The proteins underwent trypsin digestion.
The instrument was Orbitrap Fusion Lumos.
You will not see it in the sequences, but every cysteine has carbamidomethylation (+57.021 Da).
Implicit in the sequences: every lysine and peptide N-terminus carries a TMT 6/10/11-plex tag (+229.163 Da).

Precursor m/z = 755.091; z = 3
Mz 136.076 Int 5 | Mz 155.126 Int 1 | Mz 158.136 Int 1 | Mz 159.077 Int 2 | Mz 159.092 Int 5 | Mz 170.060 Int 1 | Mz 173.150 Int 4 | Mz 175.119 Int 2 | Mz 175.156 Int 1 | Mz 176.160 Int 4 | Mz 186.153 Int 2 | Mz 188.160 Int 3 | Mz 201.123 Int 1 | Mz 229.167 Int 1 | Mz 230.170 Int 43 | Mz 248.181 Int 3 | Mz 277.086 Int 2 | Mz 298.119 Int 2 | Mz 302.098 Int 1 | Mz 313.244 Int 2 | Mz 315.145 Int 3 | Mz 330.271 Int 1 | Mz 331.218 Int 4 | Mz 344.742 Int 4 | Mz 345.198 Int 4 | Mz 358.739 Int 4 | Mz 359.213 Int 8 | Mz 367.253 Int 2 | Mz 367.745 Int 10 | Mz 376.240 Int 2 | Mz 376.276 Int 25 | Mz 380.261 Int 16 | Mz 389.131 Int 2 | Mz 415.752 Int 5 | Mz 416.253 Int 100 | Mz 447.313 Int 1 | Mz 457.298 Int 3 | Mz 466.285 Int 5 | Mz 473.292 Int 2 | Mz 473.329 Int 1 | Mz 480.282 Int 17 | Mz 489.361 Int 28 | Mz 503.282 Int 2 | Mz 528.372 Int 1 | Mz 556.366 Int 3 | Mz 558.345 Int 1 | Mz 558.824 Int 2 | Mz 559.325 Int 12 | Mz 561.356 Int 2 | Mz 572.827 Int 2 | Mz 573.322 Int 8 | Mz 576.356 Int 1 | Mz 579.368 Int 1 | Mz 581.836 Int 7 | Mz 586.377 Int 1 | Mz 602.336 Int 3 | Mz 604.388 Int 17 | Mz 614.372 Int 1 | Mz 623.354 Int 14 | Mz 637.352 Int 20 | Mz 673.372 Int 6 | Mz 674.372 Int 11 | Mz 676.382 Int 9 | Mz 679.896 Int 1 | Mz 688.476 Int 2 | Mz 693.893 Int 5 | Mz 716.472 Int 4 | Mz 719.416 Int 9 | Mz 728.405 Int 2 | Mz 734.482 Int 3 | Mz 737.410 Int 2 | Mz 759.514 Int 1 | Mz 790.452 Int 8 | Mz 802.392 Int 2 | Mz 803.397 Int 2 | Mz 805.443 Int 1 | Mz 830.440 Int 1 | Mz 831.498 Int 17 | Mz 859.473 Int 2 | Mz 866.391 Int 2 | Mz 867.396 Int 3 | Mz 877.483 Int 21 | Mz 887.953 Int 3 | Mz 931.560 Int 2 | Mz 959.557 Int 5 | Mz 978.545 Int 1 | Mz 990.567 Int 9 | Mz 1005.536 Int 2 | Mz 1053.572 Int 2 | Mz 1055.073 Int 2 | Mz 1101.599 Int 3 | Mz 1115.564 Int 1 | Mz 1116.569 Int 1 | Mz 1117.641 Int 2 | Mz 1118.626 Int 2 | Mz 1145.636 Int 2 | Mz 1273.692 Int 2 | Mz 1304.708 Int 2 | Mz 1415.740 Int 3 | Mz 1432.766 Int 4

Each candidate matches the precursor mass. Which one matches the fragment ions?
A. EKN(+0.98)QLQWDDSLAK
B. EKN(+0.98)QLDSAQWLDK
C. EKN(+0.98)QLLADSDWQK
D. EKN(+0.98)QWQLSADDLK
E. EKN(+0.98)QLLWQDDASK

Chosen: D (EKN(+0.98)QWQLSADDLK).

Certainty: 99%
Annotation: 416.25 b3++, 230.17 intact tag, 489.36 y2, 376.28 y1, 877.48 y6, 637.35 b6++, 480.28 b4++, 604.39 y3, 831.50 b3, 719.42 y4, 990.57 y7, 573.32 b5++, 359.21 b1, 790.45 y5, 959.56 b4, 159.09 W immonium, 693.89 b7++, 1432.77 y10, 358.74 b2++, 716.47 b2, 331.22 a1, 887.95 b11++, 1415.74 y10-NH3, 1101.60 y8-NH3, 315.15 int. QW, 1145.64 b5, 1273.69 b6, 1118.63 y8, 473.29 int. KN(+0.98), 728.41 b8-H2O++, 1304.71 y9, 1117.64 a5, 389.13 int. SADD, 859.47 y6-H2O, 159.08 int. SA, 737.41 b8++, 931.56 a4, 688.48 a2, 830.44 b10++, 586.38 y3-H2O, 302.10 int. ADD, 201.12 int. LS